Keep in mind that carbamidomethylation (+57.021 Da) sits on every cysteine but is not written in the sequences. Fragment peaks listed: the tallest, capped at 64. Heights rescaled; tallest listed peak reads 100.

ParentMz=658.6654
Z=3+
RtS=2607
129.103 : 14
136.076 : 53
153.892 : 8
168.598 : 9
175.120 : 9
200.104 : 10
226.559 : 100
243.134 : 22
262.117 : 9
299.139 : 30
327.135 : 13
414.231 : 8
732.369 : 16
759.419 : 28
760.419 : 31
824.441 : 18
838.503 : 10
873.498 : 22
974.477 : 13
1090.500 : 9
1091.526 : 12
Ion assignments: imm(Y) at 136.08, y1 at 175.12, a2 at 299.14, b2 at 327.14, y14++ at 732.37, y16++ at 824.44, y10 at 1091.53
Putative IDs:
* YYAIVTATGGKSEEELSR	0.60

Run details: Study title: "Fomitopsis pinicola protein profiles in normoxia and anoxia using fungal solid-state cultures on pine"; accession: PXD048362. Organism(s): Fomitopsis pinicola. The digestion used trypsin. Note that the instrument was Orbitrap Exploris 480.